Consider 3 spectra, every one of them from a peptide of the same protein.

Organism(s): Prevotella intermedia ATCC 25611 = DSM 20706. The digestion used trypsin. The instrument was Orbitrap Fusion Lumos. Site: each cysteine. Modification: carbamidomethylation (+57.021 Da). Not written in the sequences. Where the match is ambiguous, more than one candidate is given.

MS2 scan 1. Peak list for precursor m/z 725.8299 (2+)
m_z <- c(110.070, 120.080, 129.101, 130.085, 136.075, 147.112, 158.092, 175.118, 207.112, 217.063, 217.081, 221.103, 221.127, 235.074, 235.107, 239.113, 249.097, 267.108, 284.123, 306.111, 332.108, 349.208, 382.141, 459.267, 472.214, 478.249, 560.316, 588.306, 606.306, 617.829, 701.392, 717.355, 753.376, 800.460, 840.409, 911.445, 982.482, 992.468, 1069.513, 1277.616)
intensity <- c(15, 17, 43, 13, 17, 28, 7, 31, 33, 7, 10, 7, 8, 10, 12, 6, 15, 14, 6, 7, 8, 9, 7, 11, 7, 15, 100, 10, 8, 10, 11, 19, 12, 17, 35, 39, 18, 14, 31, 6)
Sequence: SFM[Oxidation]SAASFQETTK - confident
Peak identities: {"147.112": "y1", "349.208": "y3", "478.249": "y4", "606.306": "y5", "753.376": "y6", "840.409": "y7", "911.445": "y8", "982.482": "y9", "1069.513": "y10", "235.107": "b2", "382.141": "b3", "129.101": "y1-H2O", "130.085": "y1-NH3", "207.112": "a2", "217.063": "int. M[Oxidation]S-H2O", "235.074": "int. M[Oxidation]S", "306.111": "int. M[Oxidation]SA", "120.080": "imm. F"}
Another precursor seems to contribute: SEDYRVIEVNAR/2 at m/z 725.87, with y1 175.118, b2 217.081, b3 332.108, y4 459.267, y5 588.306, y6 701.392, y7 800.460, b8 992.468

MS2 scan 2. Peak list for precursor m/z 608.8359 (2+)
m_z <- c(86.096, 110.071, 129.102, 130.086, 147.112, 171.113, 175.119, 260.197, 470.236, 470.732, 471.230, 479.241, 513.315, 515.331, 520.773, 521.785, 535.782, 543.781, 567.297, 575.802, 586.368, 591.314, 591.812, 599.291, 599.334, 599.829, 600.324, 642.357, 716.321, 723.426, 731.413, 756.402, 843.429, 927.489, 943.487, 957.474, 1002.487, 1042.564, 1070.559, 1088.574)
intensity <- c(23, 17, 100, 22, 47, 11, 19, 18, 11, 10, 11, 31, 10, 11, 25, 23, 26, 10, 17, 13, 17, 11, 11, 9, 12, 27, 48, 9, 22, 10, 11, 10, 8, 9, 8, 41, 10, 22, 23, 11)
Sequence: KLRDENSNLK - confident
Peak identities: {"147.112": "y1", "260.197": "y2", "1088.574": "y9", "513.315": "b4", "642.357": "b5", "756.402": "b6", "843.429": "b7", "957.474": "b8", "479.241": "b8++", "1070.559": "b9", "535.782": "b9++", "129.102": "y1-H2O", "130.086": "y1-NH3", "470.236": "b8-H2O++", "470.732": "b8-NH3++", "1042.564": "a9", "599.829": "p-H2O++", "600.324": "p-NH3++", "86.096": "imm. L/I", "471.230": "b8-NH3++ M+1"}

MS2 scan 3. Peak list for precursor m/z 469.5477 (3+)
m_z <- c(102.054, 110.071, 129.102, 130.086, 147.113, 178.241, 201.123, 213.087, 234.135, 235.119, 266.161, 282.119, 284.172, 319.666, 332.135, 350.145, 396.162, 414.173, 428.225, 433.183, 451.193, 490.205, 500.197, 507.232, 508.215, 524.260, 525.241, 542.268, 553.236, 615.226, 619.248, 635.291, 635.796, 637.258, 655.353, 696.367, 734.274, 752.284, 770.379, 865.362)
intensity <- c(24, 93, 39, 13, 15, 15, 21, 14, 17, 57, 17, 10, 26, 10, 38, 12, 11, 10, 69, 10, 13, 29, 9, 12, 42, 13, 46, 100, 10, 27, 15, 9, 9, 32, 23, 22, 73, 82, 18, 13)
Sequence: HPDTGEDLNGSHK - confident
Peak identities: {"147.113": "y1", "284.172": "y2", "428.225": "y4", "542.268": "y5", "655.353": "y6", "770.379": "y7", "635.291": "y12++", "235.119": "b2", "350.145": "b3", "451.193": "b4", "508.215": "b5", "637.258": "b6", "752.284": "b7", "865.362": "b8", "433.183": "b8++", "490.205": "b9++", "129.102": "y1-H2O", "130.086": "y1-NH3", "266.161": "y2-H2O", "524.260": "y5-H2O", "525.241": "y5-NH3", "319.666": "y6-NH3++", "332.135": "b3-H2O", "619.248": "b6-H2O", "734.274": "b7-H2O", "553.236": "b11-H2O++", "213.087": "int. PD", "282.119": "int. GSH", "396.162": "int. NGSH", "500.197": "int. PDTGE", "615.226": "int. PDTGED", "102.054": "imm. E", "110.071": "imm. H", "635.796": "y12++ M+1"}

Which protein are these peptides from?
DNA-directed RNA polymerase subunit beta' (rpoC, A0A2G9IHY2).

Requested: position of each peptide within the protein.
HPDTGEDLNGSHK (153-165), KLRDENSNLK (1332-1341), SFMSAASFQETTK (1374-1386).

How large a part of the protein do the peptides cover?
36 of 1454 amino acid residues (2%).